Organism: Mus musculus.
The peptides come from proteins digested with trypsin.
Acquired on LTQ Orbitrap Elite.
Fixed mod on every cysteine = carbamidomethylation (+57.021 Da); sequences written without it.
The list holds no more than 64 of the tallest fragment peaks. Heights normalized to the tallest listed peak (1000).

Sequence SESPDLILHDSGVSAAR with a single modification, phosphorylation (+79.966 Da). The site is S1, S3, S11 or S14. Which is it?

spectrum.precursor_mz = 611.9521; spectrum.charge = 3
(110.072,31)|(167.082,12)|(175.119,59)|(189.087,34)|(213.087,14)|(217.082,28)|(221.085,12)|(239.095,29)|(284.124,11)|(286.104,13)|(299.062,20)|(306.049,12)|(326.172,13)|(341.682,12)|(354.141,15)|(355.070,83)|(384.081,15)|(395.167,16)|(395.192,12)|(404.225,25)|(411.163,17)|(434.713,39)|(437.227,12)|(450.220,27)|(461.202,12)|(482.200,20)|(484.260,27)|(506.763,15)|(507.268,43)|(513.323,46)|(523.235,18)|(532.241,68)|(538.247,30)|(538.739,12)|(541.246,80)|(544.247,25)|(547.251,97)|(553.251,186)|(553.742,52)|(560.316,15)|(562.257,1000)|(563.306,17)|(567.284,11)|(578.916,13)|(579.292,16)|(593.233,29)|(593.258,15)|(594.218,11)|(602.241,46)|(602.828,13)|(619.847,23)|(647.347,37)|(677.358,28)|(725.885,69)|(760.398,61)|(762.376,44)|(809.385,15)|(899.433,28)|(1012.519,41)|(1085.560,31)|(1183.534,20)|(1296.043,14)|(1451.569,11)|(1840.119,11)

Fits S3, not S1: b2 at 217.082 and y15²⁺ at 809.385. y14²⁺ at 725.885, y8 at 762.376 and y10 at 1012.519 can be matched with the modification on S3, but not with it on S11. A fit to y14²⁺ at 725.885, y8 at 762.376 and y10 at 1012.519 is obtained with S3 and not with S14. Modification site S3, peptide SES(+79.97)PDLILHDSGVSAAR.

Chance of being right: 99%
Ion assignments: 175.12 y1, 404.23 y4, 560.32 y6, 647.35 y7, 762.38 y8, 899.43 y9, 450.22 y9²⁺, 1012.52 y10, 506.76 y10²⁺, 563.31 y11²⁺, 619.85 y12²⁺, 677.36 y13²⁺, 725.89 y14²⁺, 484.26 y14³⁺, 809.39 y15²⁺, 217.08 b2, 384.08 b3, 760.40 y15-H3PO4²⁺, 286.10 b3-H3PO4, 189.09 a2, 579.29 prec-H3PO4³⁺, 326.17 PDL internal, 110.07 H immonium